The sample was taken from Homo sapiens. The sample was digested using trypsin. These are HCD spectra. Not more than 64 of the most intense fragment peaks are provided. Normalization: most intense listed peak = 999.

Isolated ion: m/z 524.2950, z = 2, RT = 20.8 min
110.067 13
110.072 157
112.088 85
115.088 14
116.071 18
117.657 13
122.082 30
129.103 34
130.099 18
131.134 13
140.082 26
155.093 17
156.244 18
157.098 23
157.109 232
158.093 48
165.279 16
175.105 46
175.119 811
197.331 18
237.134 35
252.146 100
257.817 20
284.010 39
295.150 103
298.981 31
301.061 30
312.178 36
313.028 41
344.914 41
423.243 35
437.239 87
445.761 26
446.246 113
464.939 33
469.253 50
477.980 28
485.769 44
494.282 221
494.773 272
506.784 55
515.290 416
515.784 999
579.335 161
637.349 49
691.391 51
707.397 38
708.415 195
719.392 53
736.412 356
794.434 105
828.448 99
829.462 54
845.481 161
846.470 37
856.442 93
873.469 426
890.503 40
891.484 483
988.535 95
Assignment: RPSQPAVHR (confident, 99%)
Mods: none; Formula: C44H74N18O12; Calculated mass: 1046.5734 Da; Mass error: +2.0 ppm; Intensity explained: 76%; Backbone bonds with an ion: 7 of 8; Species: Homo sapiens; Order taken from the database: P5-A6
Fragment annotation:
110.067 13 ?
110.072 157 imm(H)
112.088 85 imm(R-NH3)
115.088 14 ?
116.071 18 ?
117.657 13 ?
122.082 30 ?
129.103 34 ?
130.099 18 ?
131.134 13 ?
140.082 26 ?
155.093 17 ?
156.244 18 ?
157.098 23 ?
157.109 232 y1-H2O
158.093 48 y1-NH3
165.279 16 ?
175.105 46 ?
175.119 811 y1
197.331 18 ?
237.134 35 b2-NH3
252.146 100 ?
257.817 20 ?
284.010 39 ?
295.150 103 y2-NH3
298.981 31 ?
301.061 30 ?
312.178 36 y2
313.028 41 ?
344.914 41 ?
423.243 35 ?
437.239 87 b8++
445.761 26 ?
446.246 113 y8++
464.939 33 ?
469.253 50 b4
477.980 28 ?
485.769 44 ?
494.282 221 ?
494.773 272 ?
506.784 55 ?
515.290 416 precursor-H2O++
515.784 999 precursor-NH3++
579.335 161 y5
637.349 49 b6
691.391 51 ?
707.397 38 y6
708.415 195 a7
719.392 53 b7-NH3
736.412 356 b7
794.434 105 y7
828.448 99 ?
829.462 54 ?
845.481 161 a8
846.470 37 ?
856.442 93 b8-NH3
873.469 426 b8
890.503 40 ?
891.484 483 y8
988.535 95 ?